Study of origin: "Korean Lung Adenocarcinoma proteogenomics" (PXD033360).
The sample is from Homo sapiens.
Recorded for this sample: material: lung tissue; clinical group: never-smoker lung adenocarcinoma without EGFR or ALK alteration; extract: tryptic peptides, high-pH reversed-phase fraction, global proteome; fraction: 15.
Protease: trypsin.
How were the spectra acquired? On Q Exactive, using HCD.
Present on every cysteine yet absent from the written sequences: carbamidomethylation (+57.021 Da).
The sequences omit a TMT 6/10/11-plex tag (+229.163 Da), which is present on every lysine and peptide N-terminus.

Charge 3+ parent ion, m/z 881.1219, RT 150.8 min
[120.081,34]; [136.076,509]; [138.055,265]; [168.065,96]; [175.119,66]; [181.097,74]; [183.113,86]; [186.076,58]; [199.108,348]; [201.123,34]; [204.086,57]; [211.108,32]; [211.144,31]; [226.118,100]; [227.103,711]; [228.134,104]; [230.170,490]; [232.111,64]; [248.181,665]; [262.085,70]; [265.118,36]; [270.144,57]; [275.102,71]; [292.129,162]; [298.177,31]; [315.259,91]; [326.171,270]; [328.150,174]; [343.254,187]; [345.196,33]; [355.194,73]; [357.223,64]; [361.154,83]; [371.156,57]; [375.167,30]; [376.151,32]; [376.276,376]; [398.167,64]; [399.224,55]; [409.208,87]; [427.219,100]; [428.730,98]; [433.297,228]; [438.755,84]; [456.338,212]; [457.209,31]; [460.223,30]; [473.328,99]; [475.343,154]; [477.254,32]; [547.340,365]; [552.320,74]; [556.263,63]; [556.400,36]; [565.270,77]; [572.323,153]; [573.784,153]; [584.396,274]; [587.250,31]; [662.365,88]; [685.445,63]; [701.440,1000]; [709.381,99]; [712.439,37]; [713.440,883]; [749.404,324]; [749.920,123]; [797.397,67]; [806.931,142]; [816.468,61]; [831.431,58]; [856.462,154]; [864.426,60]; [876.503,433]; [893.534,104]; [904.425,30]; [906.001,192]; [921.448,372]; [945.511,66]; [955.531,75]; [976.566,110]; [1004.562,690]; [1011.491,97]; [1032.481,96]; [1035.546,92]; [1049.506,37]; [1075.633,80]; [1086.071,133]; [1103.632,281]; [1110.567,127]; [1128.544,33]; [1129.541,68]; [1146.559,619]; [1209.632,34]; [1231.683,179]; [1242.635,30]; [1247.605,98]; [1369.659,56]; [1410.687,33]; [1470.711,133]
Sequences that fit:
  ILQEYQVQYTPQGDSDNGK (confidence 0.99)
PTMs: only the fixed ones | Formula: C110[13C]8H183N27[15N]2O39 | Calculated mass: 2640.3437 Da | Intensity explained: 54% | Backbone bonds with an ion: 18 of 18 | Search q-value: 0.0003 | Precursor neutral mass: 2640.344 Da | Order not fixed by the main ion series: none
Labelled peaks: 136.076: imm(Y), 181.097: int(TP-H2O), 199.108: int(TP), 226.118: int(PQ), 228.134: int(QV), 230.170: tag ion, 265.118: int(YT), 292.129: int(YQ), 315.259: a1, 343.254: b1, 376.276: y1, 398.167: int(PQGD), 433.297: y2, 456.338: b2, 547.340: y3, 556.400: a3, 565.270: y9-NH3++, 573.784: y9++, 584.396: b3, 662.365: y4, 685.445: a4, 713.440: b4, 749.404: y5, 864.426: y6, 876.503: b5, 904.425: y7-NH3, 921.448: y7, 976.566: a6, 1004.562: b6, 1032.481: y8-NH3, 1049.506: y8, 1075.633: a7, 1103.632: b7, 1128.544: y9-H2O, 1129.541: y9-NH3, 1146.559: y9, 1231.683: b8, 1247.605: y10